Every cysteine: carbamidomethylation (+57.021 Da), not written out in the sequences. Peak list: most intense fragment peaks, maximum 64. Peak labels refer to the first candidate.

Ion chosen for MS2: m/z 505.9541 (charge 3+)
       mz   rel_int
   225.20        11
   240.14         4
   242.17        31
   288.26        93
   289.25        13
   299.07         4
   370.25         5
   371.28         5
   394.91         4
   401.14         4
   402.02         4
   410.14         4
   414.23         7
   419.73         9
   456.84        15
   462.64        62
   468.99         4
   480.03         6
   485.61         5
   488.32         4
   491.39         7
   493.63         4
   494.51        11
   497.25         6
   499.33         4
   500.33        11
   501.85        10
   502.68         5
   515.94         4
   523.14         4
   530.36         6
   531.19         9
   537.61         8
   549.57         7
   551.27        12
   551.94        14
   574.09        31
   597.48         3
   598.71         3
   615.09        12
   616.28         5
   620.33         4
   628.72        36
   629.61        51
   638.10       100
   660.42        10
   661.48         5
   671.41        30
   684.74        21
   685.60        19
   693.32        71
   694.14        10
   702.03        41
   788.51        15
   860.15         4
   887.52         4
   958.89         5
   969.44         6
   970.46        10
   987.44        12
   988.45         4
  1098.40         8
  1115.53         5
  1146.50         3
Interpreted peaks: [(288.26, "y2 +IR"), (660.42, "y5 +EKD"), (788.51, "y6 +K"), (394.91, "y6++"), (887.52, "y7 +V"), (480.03, "y8++ +A"), (574.09, "y10++ +ST"), (638.10, "y11++ +Q"), (702.03, "y12++ +Q"), (242.17, "b2 +IQ"), (370.25, "b3 +Q"), (615.09, "b11++"), (671.41, "b12++ +I"), (225.20, "b2-NH3"), (419.73, "b8-H2O++ or y11-H2O+++"), (500.33, "precursor-H2O+++"), (661.48, "y5 isotope")]
Candidate peptides:
  IQQSTAVKEKDIR (99%)
Modifications: none | Calculated mass: 1514.8417 Da | Matched intensity: 44% | Bonds covered: 9 of 12 | Protein's organism: Caenorhabditis elegans | Stretches of unproven order: S4-T5, E9-D11

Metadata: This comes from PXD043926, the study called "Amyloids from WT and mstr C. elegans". organism=Caenorhabditis elegans. Recorded for this sample: strain: N2; genotype: wild type; material: whole worms; time: young adult; extract: amyloid enrichment (water-recovered, NaCl-precipitated insoluble fraction). The protease used was trypsin. MS instrument: Orbitrap Fusion Lumos | fragmentation: HCD. The fragment scans are low resolution (about ±0.5 m/z).